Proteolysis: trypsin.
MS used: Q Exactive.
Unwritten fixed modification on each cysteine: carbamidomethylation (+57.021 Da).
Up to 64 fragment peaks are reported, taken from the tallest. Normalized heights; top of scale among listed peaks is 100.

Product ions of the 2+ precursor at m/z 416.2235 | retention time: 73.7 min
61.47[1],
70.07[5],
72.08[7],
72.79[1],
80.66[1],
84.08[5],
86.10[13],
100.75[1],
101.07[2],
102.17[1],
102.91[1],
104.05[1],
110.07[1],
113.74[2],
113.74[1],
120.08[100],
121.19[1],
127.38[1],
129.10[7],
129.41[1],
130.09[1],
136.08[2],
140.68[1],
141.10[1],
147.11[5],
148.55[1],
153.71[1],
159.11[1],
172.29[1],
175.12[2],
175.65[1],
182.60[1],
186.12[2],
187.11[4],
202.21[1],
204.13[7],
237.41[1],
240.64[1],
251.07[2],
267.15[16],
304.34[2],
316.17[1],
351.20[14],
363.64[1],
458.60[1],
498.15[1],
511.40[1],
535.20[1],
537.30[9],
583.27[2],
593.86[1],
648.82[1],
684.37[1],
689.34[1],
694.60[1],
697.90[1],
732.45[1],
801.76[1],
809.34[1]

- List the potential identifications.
  FFSVFGK [very high, 98%]

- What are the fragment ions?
  147.11 (y1), 204.13 (y2), 351.20 (y3), 537.30 (y5), 684.37 (y6), 129.10 (y1-H2O), 130.09 (y1-NH3), 186.12 (y2-H2O), 187.11 (y2-NH3), 267.15 (a2), 72.08 (Imm-V), 84.08 (Imm-K-NH3), 120.08 (Imm-F)

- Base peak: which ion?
  m/z 120.08 is Imm-F: the immonium ion of phenylalanine.

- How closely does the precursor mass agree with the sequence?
  The mass error is -0.3 ppm, as the calculated m/z is 416.2236.